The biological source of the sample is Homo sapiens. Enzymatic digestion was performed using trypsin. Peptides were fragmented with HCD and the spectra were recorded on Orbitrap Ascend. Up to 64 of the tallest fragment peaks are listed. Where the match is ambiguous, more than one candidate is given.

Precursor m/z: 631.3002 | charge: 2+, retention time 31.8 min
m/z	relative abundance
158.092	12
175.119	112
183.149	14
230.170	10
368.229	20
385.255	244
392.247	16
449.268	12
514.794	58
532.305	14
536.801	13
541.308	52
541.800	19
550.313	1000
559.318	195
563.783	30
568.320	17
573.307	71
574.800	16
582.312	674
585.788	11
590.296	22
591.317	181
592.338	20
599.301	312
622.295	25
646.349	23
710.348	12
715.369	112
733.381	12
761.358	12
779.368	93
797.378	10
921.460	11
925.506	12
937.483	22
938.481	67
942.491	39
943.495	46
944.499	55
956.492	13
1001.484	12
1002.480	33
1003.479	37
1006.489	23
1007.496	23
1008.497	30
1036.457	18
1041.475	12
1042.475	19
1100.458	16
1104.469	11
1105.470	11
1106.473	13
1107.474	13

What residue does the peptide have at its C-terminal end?
Arginine, R.

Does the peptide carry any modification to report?
Modified: yes (a TMTpro tag on the N-terminus, oxidation on M3 and phosphorylation on S5).

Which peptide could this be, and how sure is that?
  (tmtpro)-SGM(ox)NS(ph)PLR (99%)

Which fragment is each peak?
prec-H3PO4^2+ = 582.312; prec-CH4SO^2+ = 599.301; y3 = 385.255; y1 = 175.119; b5-H3PO4 = 779.368; prec-H2O^2+ = 622.295; b4-CH4SO = 646.349; y3-NH3 = 368.229; y5-H3PO4 = 568.320; b1 = 392.247; b3-CH4SO = 532.305; b4 = 710.348; b2 = 449.268; y1-NH3 = 158.092